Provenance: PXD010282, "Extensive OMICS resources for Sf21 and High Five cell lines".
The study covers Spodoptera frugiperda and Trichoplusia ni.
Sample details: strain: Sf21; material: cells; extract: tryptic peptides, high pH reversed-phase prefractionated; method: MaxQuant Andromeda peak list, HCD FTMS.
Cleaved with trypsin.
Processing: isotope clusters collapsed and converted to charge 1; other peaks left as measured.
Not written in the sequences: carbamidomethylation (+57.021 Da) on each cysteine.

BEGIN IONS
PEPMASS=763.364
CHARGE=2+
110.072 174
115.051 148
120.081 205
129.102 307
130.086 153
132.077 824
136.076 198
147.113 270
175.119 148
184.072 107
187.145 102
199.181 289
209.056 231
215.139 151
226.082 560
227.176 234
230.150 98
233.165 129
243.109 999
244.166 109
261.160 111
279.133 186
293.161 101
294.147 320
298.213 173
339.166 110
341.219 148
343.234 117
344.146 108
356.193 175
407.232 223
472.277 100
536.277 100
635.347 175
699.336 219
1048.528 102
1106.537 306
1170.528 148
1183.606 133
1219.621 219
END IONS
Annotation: 147.113 is y(1) | 294.147 is y(2) | 407.232 is y(3) | 536.277 is y(4) | 1170.528 is y(9) | 243.109 is b(2) | 356.193 is b(3) | 699.336 is b(6) | 129.102 is y(1)-H2O | 130.086 is y(1)-NH3 | 230.150 is y(2)-CH4SO | 343.234 is y(3)-CH4SO | 472.277 is y(4)-CH4SO | 1106.537 is y(9)-CH4SO | 1219.621 is y(10)-CH4SO | 226.082 is b(2)-NH3 | 339.166 is b(3)-NH3 | 344.146 is internal IDD | 136.076 is imm(Y)
Likeliest peptide: NQIDDLQYELM[Oxidation]K
Posterior probability: 0.99
Lower-ranked matches: none in contention
Elemental formula: C65H104N16O24S
Explained intensity: 54%
Observed mass: 1524.713 Da